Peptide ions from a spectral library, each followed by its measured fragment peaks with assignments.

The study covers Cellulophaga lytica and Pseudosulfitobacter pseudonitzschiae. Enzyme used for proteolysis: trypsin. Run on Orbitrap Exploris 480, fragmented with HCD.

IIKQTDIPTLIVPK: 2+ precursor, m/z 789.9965
• [101.071:146] Q immonium
• [120.081:183]
• [129.102:999] y(1)-H2O
• [136.076:140]
• [147.113:304] y(1)
• [199.181:166] a(2)
• [230.114:410]
• [244.166:678] y(2)
• [246.124:135]
• [258.109:113]
• [260.198:118]
• [274.119:206]
• [326.173:151] internal-DIP
• [434.241:179]
• [483.329:147] b(4)
• [496.324:178]
• [583.272:112]
• [586.324:120]
• [676.914:352] y(12)(2+)
• [739.409:117]
• [748.404:161]
• [757.401:200]
• [767.501:237] y(7)
• [781.402:154]
• [812.491:119] b(7)
• [849.447:223]
• [874.432:205]
• [897.497:411]
• [963.439:174]
• [978.490:499]
• [998.543:465]
• [1077.554:347]
• [1096.664:252] y(10)
• [1109.637:207]
• [1123.667:105] b(10)
• [1127.580:277]
• [1205.614:118]
• [1224.715:259] y(11)
• [1306.661:188]
• [1352.815:113] y(12)
Confidence: 99%

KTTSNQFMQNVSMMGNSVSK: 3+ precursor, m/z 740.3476
• [101.071:69] Q immonium
• [104.053:176] M immonium
• [120.081:197] F immonium
• [129.102:273] y(1)-H2O
• [147.113:104] y(1)
• [186.124:66]
• [234.145:80] y(2)
• [243.109:106] internal-NQ
• [418.220:53]
• [533.755:62] b(9)(2+)
• [582.266:70] b(10)-NH3(2+)
• [586.316:63]
• [590.776:169] b(10)(2+)
• [591.311:306] y(6)
• [617.785:48]
• [631.799:56] b(11)-NH3(2+)
• [640.309:163] b(11)(2+)
• [643.300:44] b(6)-NH3
• [660.331:173] b(6)
• [666.812:48]
• [675.310:55] b(12)-NH3(2+)
• [722.351:386] y(7)
• [730.864:45]
• [731.365:85]
• [731.853:56]
• [807.400:264] b(7)
• [853.389:271] y(8)
• [921.412:51] b(8)-NH3
• [922.413:55] y(9)-H2O
• [938.441:249] b(8)
• [940.424:999] y(9)
• [988.471:123]
• [1039.494:125] y(10)
• [1040.484:50]
• [1066.499:166] b(9)
• [1119.499:54]
• [1153.521:104]
• [1163.517:51] b(10)-NH3
• [1180.550:143] b(10)
• [1233.552:83]
Confidence: 99%